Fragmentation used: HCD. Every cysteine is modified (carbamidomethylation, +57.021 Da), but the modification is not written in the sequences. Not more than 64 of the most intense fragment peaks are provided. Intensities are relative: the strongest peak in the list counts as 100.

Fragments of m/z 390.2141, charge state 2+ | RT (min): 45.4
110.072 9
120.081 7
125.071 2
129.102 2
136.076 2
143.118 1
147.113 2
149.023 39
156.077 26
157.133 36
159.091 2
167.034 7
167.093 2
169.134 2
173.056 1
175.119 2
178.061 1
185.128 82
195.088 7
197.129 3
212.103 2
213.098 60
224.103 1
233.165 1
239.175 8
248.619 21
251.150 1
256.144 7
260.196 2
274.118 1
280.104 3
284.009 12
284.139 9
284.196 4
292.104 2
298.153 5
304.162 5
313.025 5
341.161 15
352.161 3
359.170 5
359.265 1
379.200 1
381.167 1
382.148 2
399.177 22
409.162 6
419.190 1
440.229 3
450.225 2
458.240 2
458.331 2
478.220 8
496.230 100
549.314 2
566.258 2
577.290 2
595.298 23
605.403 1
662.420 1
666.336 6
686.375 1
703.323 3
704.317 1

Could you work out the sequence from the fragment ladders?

The precursor's neutral mass is 778.414 Da, given m/z 390.2141 and charge 2+.

y series, C-terminal end first, starting from the mass of water plus a proton (19.018):
y1 156.077: +137.059 = H
y2 213.098: +57.021 = G
y3 399.177: +186.079 = W
y4 496.230: +97.053 = P
y5 595.298: +99.068 = V
y6 666.336: +71.038 = A
Delta (MH+ - last y): 113.08 = L/I

b ions read from the N-terminal end; the starting point is a proton (1.007):
b2 185.128: +184.121 = possibly A + L/I (order not shown)
b3 284.196: +99.068 = V

We match the spectrum to LAVPWGH, calculated mass 778.413 Da. Caveat: nothing in these steps tells L from I.

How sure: almost certain
Fragment annotation:
- 156.077: y1
- 213.098: y2
- 399.177: y3
- 496.230: y4
- 248.619: y4^2
- 595.298: y5
- 298.153: y5^2
- 666.336: y6
- 185.128: b2
- 284.196: b3
- 195.088: y2-H2O
- 381.167: y3-H2O
- 478.220: y4-H2O
- 549.314: b5-H2O
- 157.133: a2
- 169.134: internal-VP-CO
- 197.129: internal-VP
- 256.144: internal-PW-CO
- 284.139: internal-PW
- 341.161: internal-PWG
- 440.229: internal-VPWG
- 110.072: imm. H
- 159.091: imm. W